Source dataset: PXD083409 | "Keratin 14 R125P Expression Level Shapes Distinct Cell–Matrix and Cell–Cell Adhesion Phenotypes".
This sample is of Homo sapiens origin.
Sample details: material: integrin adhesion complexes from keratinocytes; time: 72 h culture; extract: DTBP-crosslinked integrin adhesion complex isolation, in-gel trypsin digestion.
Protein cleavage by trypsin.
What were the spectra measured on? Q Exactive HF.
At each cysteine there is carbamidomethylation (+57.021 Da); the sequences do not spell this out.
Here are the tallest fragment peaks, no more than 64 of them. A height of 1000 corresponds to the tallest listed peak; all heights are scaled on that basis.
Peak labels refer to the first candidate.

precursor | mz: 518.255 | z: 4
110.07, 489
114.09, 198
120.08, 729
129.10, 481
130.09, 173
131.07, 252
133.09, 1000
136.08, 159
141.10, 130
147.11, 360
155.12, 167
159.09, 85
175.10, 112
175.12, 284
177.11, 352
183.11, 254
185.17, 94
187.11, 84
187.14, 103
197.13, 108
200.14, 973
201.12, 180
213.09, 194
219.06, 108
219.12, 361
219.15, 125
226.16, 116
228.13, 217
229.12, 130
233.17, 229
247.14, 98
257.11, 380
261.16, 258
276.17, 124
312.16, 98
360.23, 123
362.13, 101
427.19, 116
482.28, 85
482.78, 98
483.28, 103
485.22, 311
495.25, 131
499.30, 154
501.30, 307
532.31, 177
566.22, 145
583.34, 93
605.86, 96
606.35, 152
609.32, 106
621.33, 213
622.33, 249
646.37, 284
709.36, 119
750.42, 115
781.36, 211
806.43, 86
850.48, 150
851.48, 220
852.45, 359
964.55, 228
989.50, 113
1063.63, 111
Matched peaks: {"147.11": "y(1) +K", "583.34": "y(4) +WHL", "989.50": "y(8)", "495.25": "y(8)++", "257.11": "b(2) +[Acetyl]-VD", "485.22": "b(4) +ID", "129.10": "y(1)-H2O", "130.09": "y(1)-NH3", "114.09": "a(1)", "229.12": "a(2)", "427.19": "int. PDVD", "110.07": "H immonium", "159.09": "W immonium"}
Top hit: [Acetyl]-VDIDAPDVDVHGPDWHLK (40%) or something else (60%)